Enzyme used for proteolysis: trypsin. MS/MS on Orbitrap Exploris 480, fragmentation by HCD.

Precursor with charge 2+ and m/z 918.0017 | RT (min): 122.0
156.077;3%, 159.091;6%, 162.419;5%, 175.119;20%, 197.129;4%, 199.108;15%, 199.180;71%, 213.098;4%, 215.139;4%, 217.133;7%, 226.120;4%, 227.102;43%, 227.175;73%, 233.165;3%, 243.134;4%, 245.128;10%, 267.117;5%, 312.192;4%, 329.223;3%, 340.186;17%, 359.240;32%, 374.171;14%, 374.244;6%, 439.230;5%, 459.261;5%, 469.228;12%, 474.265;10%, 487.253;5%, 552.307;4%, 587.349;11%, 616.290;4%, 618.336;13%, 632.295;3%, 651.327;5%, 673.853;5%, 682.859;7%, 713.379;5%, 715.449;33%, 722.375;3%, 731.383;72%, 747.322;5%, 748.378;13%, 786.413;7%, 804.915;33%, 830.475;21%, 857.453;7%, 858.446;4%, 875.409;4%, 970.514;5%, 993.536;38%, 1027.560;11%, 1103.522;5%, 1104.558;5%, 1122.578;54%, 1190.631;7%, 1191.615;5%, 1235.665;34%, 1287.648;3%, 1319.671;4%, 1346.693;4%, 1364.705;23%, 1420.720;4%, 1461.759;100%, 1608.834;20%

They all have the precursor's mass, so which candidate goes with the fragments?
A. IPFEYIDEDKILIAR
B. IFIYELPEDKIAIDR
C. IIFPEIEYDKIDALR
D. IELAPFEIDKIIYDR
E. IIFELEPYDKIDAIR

C.

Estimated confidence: 0.99
Assigned peaks: y12 1461.759; b2 227.175; y12 2+ 731.383; a2 199.180; y9 1122.578; internal PE 227.102; y8 993.536; y10 1235.665; y6 715.449; y13 2+ 804.915; y3 359.240; y11 1364.705; y7 830.475; y1 175.119; y13 1608.834; internal PEI 340.186; internal PE-CO 199.108; internal FPE 374.171; y10 2+ 618.336; internal PEIE 469.228; y5 587.349; y4 474.265; internal FP 245.128; internal FP-CO 217.133; y11 2+ 682.859; b3 374.244; y9-H2O 1104.558; y11-H2O 2+ 673.853; internal PEIEYD 747.322; internal IFPE 487.253; y11-H2O 1346.693; internal EI-CO 215.139; internal EI 243.134; y12-H2O 2+ 722.375; internal PEIEY 632.295